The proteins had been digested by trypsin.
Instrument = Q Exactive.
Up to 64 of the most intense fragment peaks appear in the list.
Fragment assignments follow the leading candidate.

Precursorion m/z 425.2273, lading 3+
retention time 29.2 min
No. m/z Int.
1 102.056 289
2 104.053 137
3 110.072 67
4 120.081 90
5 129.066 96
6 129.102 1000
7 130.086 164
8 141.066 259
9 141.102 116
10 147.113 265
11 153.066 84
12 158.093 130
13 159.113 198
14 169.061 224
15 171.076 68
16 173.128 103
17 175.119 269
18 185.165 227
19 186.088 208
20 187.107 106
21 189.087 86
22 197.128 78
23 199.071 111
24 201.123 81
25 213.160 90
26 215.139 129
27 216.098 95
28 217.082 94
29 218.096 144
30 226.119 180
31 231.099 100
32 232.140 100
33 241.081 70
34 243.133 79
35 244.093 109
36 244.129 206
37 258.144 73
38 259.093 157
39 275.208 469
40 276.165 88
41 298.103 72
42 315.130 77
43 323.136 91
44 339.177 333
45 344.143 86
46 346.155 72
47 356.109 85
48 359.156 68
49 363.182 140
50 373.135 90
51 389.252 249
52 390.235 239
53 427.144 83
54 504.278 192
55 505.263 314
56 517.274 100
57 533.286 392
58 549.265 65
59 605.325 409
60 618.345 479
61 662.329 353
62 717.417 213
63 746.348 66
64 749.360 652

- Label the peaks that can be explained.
  y1 +K 147.113 | y2 +K 275.208 | y3 +D 390.235 | y4 +D 505.263 | y5 +L 618.345 | y6 +V 717.417 | b2 +AN 186.088 | b3 +E 315.130 | y1-H2O 129.102 | y1-NH3 130.086 | y3-NH3++ 187.107 | y4-H2O++ 244.129 | b2-NH3 169.061 | b3-NH3 298.103 | b4-NH3 427.144 | a2 158.093 | int LDD 344.143 | int DDK 359.156 | int NEE 373.135 | immonium E 102.056

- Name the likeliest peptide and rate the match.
  * ANEELVLDDKK [very high]
Likely also present: VSEGLMGR (2+), giving y1 175.119 | y2 232.140 | y3 363.182 | y5 533.286 | y6 662.329 | y7 749.360